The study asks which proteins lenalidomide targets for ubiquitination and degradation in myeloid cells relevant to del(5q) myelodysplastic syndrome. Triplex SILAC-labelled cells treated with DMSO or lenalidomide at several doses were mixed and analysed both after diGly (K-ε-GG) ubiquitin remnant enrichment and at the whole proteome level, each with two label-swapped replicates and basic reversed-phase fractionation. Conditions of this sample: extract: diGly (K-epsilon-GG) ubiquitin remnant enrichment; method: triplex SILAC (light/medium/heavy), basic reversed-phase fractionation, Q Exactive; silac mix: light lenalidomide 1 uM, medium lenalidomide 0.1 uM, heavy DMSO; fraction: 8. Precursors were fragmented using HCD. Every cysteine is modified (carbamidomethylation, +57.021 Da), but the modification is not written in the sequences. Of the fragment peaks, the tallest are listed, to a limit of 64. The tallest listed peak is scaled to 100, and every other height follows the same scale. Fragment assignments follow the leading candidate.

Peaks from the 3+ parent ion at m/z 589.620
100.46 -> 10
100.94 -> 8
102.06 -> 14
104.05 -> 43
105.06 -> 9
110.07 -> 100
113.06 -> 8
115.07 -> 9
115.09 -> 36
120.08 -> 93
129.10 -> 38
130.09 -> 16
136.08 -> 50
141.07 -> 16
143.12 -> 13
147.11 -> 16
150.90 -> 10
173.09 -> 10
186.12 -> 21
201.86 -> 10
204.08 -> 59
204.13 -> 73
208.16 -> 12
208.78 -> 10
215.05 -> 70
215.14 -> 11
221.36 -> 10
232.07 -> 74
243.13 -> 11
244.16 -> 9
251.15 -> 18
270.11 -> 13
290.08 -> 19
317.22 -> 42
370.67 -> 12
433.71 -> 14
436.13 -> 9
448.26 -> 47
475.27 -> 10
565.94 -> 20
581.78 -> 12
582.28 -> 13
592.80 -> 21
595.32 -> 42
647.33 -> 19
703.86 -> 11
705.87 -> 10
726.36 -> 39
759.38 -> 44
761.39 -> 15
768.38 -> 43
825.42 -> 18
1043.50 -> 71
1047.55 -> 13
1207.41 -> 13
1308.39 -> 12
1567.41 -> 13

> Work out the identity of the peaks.
102.06 imm. E; 104.05 imm. M; 110.07 imm. H; 120.08 imm. F; 129.10 y1-H2O; 130.09 y1-NH3; 147.11 y1; 186.12 y2-H2O; 204.08 a2; 204.13 y2; 215.14 internal-EL-CO; 232.07 b2; 243.13 internal-EL; 251.15 internal-LH; 290.08 internal-CE; 317.22 y3; 448.26 y4; 565.94 y14+++; 581.78 y10-H2O++; 582.28 y10-NH3++; 595.32 y5; 647.33 y11++; 703.86 y12++; 726.36 y6; 759.38 y13-H2O++; 768.38 y13++; 825.42 y7; 1043.50 y9

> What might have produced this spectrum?
ACELLHSMVMFMLGK, probability 99%